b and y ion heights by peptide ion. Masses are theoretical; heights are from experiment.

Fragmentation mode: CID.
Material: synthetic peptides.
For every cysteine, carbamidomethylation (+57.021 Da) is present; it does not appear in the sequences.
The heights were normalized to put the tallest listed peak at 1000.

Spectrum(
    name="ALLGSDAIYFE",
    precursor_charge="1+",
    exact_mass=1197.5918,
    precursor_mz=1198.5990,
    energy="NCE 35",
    productMz=np.array([442.27, 458.19, 557.29, 571.28, 628.33, 642.31, 741.41, 757.34, 844.37, 901.39, 904.48, 1014.48, 1051.55, 1127.56]),
    ab=np.array([20, 40, 70, 40, 280, 30, 900, 30, 40, 100, 840, 130, 1000, 20]),
    annotation=["b5", "y3", "b6", "y4", "b7", "y5", "b8", "y6", "y7", "y8", "b9", "y9", "b10", "y10"]
)

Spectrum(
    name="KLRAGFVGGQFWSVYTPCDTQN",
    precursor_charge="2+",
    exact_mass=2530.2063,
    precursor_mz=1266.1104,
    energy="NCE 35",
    productMz=np.array([469.32, 526.35, 637.22, 673.41, 674.37, 717.89, 734.28, 772.48, 829.50, 835.33, 848.95, 886.53, 899.48, 948.00, 998.39, 1014.58, 1028.02, 1085.53, 1097.46, 1136.05, 1145.52, 1161.65, 1184.49, 1200.08, 1202.06, 1347.73, 1370.57, 1434.76, 1517.64, 1533.83, 1696.90, 1702.72, 1759.74, 1797.94, 1895.00]),
    ab=np.array([21, 21, 42, 31, 10, 52, 729, 104, 52, 271, 42, 42, 94, 42, 177, 146, 73, 1000, 62, 198, 52, 188, 94, 625, 62, 302, 62, 94, 31, 562, 562, 52, 31, 583, 10]),
    annotation=["b4", "b5", "y5", "b6", "b12^2", "b13^2", "y6", "b7", "b8", "y7", "b15^2", "b9", "b16^2", "b17^2", "y8", "b10", "b18^2", "b19^2", "y9", "b20^2", "y20^2", "b11", "y10", "b21^2", "y21^2", "b12", "y11", "b13", "y12", "b14", "b15", "y14", "y15", "b16", "b17"]
)

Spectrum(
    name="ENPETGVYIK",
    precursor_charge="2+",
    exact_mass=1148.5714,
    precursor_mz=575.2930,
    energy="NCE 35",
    productMz=np.array([244.09, 260.20, 423.26, 453.75, 470.19, 510.77, 522.33, 579.35, 680.40, 727.33, 809.44, 906.49, 1003.47]),
    ab=np.array([100, 50, 310, 1000, 10, 10, 40, 50, 160, 20, 30, 530, 20]),
    annotation=["b2", "y2", "y3", "y8^2", "b4", "y9^2", "y4", "y5", "y6", "b7", "y7", "y8", "b9"]
)

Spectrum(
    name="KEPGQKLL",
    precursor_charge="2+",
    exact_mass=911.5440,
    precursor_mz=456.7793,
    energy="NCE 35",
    productMz=np.array([245.19, 258.14, 328.21, 355.20, 373.28, 391.23, 392.73, 412.22, 501.34, 540.28, 558.36, 655.41, 668.37, 781.46, 784.46]),
    ab=np.array([70, 100, 50, 20, 100, 520, 20, 30, 10, 50, 20, 1000, 140, 10, 150]),
    annotation=["y2", "b2", "y6^2", "b3", "y3", "b7^2", "y7^2", "b4", "y4", "b5", "y5", "y6", "b6", "b7", "y7"]
)

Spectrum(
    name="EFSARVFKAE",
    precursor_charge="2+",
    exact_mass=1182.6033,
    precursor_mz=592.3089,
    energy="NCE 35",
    productMz=np.array([219.10, 277.12, 345.68, 347.19, 364.15, 375.22, 410.74, 419.22, 435.19, 454.25, 483.26, 494.26, 518.78, 527.79, 690.36, 749.43, 820.47, 837.43, 907.50, 965.52, 1036.56, 1054.57]),
    ab=np.array([165, 47, 59, 165, 24, 24, 35, 47, 12, 235, 177, 118, 1000, 670, 212, 118, 306, 400, 306, 447, 59, 47]),
    annotation=["y2", "b2", "b6^2", "y3", "b3", "y6^2", "y7^2", "b7^2", "b4", "y8^2", "b8^2", "y4", "b9^2", "y9^2", "b6", "y6", "y7", "b7", "y8", "b8", "b9", "y9"]
)

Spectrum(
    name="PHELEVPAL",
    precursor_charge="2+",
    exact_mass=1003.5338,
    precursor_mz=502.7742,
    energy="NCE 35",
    productMz=np.array([203.14, 300.19, 353.18, 364.16, 399.26, 401.71, 437.23, 477.25, 606.29, 705.36, 873.45]),
    ab=np.array([30, 740, 20, 20, 150, 170, 270, 20, 150, 1000, 140]),
    annotation=["y2", "y3", "b6^2", "b3", "y4", "b7^2", "b8^2", "b4", "b5", "b6", "b8"]
)

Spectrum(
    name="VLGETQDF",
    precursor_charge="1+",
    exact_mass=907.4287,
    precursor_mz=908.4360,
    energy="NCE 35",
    productMz=np.array([270.18, 399.22, 409.17, 500.27, 510.22, 628.33, 639.26, 696.28, 743.36, 809.37]),
    ab=np.array([30, 80, 50, 80, 280, 310, 20, 320, 1000, 50]),
    annotation=["b3", "b4", "y3", "b5", "y4", "b6", "y5", "y6", "b7", "y7"]
)